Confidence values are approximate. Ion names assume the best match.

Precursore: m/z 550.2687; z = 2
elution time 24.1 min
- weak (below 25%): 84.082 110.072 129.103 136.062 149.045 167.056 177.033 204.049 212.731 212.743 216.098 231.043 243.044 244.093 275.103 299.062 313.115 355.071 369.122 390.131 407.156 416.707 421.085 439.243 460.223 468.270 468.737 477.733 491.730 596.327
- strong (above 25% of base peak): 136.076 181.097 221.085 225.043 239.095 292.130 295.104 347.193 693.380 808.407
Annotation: 468.270 = y4 | 596.327 = y5 | 693.380 = y6 | 347.193 = y6(2+) | 808.407 = y7 | 468.737 = y8(2+) | 292.130 = b2 | 407.156 = b3 | 491.730 = b8(2+) | 460.223 = y8-NH3(2+) | 275.103 = b2-NH3 | 390.131 = b3-NH3 | 216.098 = int QD-CO | 244.093 = int QD | 439.243 = int PQGR | 110.072 = imm H | 136.076 = imm Y
Assignment: YQDPQGRHV
ID confidence: 99%
Modifications: none
Theoretical neutral mass: 1098.5207 Da
Precursor error: +2.0 ppm
Explained intensity: 50%
Bonds covered: 6 of 8
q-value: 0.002
From protein: DNA damage-binding protein 1 (DDB1, Q16531)
Position in protein: 182-190
Order taken from the database: G6-H8

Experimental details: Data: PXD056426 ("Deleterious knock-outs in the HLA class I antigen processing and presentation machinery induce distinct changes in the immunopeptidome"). Sample species: Homo sapiens. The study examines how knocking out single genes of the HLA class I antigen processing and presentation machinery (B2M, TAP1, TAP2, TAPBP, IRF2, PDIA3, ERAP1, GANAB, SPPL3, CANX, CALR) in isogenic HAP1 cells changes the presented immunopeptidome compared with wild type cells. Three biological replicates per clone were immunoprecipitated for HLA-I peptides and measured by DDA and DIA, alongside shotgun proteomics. Conditions of this sample: strain: HAP1; material: cultured cells; extract: HLA class I immunopeptides (W6/32 immunoprecipitation). Prep note: protease digestion skipped. These are HCD spectra acquired on Q Exactive HF.